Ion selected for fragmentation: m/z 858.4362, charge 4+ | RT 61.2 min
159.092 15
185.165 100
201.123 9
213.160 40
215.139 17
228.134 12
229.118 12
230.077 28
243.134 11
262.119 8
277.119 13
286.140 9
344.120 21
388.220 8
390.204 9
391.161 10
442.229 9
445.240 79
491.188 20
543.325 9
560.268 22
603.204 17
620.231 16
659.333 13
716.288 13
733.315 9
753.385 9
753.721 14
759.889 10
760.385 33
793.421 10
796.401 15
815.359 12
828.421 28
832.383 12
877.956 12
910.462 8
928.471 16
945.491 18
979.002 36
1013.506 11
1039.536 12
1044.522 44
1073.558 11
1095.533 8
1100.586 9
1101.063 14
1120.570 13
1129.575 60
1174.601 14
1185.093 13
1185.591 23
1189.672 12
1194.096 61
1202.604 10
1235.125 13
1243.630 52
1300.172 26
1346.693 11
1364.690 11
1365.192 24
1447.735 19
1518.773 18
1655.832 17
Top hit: VINDNFEIVEGLMTTVHATTATQK[+57.0215]TVDGPSGK
Est. probability: 90%
Modifications: carbamidomethylation on K24
Elemental formula: C147H240N40O52S
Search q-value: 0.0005
Measured neutral mass: 3429.716 Da
Peaks accounted for: a2 at 185.17, y5 at 445.24, y23^2 at 1194.10, y22^2 at 1129.58, b2 at 213.16, y19^2 at 979.00, y8 at 760.39, y16^2 at 828.42, internal-ND at 230.08, y25^2 at 1300.17, y26^2+i at 1365.19, y23-17^2 at 1185.59, y6 at 560.27, internal-NDN at 344.12, internal-NDNF at 491.19, y14 at 1447.74, y9 at 945.49, y15 at 1518.77, y16 at 1655.83, internal-EI-28 at 215.14, y18^2 at 928.47, y23^3 at 796.40, y22^3+i at 753.72, y21^2 at 1101.06, y11 at 1174.60, y23-18^2 at 1185.09, internal-FE at 277.12, y7 at 659.33, b7-17 at 815.36, internal-IN at 228.13, internal-VE at 229.12, b7 at 832.38, y17^2 at 877.96, y26^2 at 1364.69, internal-EI at 243.13, y10 at 1073.56, y13 at 1346.69, y15^2 at 759.89, internal-NFE at 391.16, internal-FEI at 390.20, internal-TV at 201.12, b4 at 442.23, internal-VEG at 286.14, y22^3 at 753.39, y4 at 388.22, internal-NF at 262.12, b31^3 at 1095.53

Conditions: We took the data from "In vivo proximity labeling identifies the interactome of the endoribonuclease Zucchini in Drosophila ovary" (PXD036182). The sample was sourced from Drosophila melanogaster. The proteins underwent trypsin digestion. Fragmentation by HCD; spectra measured on Orbitrap Eclipse.